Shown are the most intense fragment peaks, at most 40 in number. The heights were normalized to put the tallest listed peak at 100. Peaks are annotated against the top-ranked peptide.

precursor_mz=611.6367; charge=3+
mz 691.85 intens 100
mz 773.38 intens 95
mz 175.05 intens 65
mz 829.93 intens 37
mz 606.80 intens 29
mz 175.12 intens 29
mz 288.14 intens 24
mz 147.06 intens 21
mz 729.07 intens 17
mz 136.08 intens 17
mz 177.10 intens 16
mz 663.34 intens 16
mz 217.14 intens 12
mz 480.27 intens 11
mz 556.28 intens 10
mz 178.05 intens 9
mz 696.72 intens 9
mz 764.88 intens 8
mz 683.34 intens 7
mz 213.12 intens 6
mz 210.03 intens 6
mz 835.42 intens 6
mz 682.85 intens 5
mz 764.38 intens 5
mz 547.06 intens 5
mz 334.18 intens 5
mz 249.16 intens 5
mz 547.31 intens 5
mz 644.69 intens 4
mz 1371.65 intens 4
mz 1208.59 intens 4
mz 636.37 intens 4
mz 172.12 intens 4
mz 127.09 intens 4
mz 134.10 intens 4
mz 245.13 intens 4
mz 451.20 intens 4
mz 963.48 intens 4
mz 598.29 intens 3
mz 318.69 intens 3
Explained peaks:
m/z 136.08: immonium Y
m/z 147.06: a1
m/z 175.05: b1
m/z 175.12: y1
m/z 288.14: b2
m/z 318.69: y5^2
m/z 334.18: int. LYG
m/z 451.20: b3
m/z 480.27: y4
m/z 556.28: y9^2
m/z 598.29: y10-NH3^2
m/z 606.80: y10^2
m/z 636.37: y5
m/z 663.34: y11^2
m/z 682.85: y12-H2O^2
m/z 683.34: y12-NH3^2
m/z 691.85: y12^2
m/z 764.38: y13-H2O^2
m/z 764.88: y13-NH3^2
m/z 773.38: y13^2
m/z 829.93: y14^2
m/z 835.42: y7-NH3
m/z 963.48: y8-NH3
Match: (carb)-MLYGLTMQSERPAHR - 90%
Theoretical neutral mass: 1831.8822 Da
Bonds covered: 9 of 14
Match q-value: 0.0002
Species: Candidatus Nitrospira
Neutral mass: 1831.888 Da
Residues the ladder does not order: M7-E10, P12-H14

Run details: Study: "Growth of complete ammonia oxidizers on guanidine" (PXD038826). Source species: Candidatus Nitrospira inopinata. Digest: trypsin. Run on Q Exactive HF, fragmented with HCD.